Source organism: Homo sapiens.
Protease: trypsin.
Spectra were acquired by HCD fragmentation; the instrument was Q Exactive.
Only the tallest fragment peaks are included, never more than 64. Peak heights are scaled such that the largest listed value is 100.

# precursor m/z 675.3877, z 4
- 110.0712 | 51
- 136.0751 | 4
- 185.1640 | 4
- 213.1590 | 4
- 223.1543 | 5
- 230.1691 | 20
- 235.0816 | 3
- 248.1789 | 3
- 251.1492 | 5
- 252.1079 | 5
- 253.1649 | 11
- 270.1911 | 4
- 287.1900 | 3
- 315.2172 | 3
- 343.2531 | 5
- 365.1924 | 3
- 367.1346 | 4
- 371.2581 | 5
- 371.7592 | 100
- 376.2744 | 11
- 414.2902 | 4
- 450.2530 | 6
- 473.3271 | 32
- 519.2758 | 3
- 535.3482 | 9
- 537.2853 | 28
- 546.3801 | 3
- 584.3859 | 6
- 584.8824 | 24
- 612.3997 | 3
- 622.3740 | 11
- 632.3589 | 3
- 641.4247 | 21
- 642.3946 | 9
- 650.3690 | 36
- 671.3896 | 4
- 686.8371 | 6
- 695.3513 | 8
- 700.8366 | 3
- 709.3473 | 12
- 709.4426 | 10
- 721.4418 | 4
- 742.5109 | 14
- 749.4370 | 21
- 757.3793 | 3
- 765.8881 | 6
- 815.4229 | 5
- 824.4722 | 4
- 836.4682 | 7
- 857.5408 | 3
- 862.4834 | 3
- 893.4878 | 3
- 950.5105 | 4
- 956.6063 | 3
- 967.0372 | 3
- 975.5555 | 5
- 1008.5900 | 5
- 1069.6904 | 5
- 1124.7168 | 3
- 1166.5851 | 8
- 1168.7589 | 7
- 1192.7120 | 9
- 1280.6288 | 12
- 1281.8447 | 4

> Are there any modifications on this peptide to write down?
Yes. To be listed: a TMT 6/10/11-plex tag on the N-terminus and a TMT 6/10/11-plex tag on K21.

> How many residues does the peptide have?
Its length is 21 residues.

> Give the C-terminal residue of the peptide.
K = lysine.

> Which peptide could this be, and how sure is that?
{"[TMT6plex]-GYSLVSGGTDNHLVLVDLRPK[TMT6plex]": "very strong, 99%"}

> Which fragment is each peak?
y1 at 376.2744, y2 at 473.3271, y3(2+) at 315.2172, y4 at 742.5109, y4(2+) at 371.7592, y5 at 857.5408, y6 at 956.6063, y7 at 1069.6904, y7(2+) at 535.3482, y8 at 1168.7589, y8(2+) at 584.8824, y9 at 1281.8447, y9(2+) at 641.4247, y16(2+) at 975.5555, b1 at 287.1900, b2 at 450.2530, b3 at 537.2853, b4 at 650.3690, b5 at 749.4370, b6 at 836.4682, b7 at 893.4878, b8 at 950.5105, b10 at 1166.5851, b11 at 1280.6288, b12(2+) at 709.3473, b13(2+) at 765.8881, b14(2+) at 815.4229, y3-NH3 at 612.3997, y16-NH3(2+) at 967.0372, b3-H2O at 519.2758, b4-H2O at 632.3589, b12-NH3(2+) at 700.8366, b13-NH3(2+) at 757.3793, a4 at 622.3740, a5 at 721.4418, internal-LV-CO at 185.1640, internal-LV at 213.1590, internal-HL-CO at 223.1543, internal-HL at 251.1492, internal-NH at 252.1079, internal-LR at 270.1911, internal-NHL at 365.1924, internal-DNH at 367.1346, imm. H at 110.0712, imm. Y at 136.0751, intact tag at 230.1691
Another precursor seems to contribute: [TMT6plex]-LALDYGIK[TMT6plex], 2+, precursor 675.92. Ions: b2 at 414.2902, y3 at 546.3801, y4 at 709.4426, y5 at 824.4722, b6 at 862.4834, y7 at 1008.5900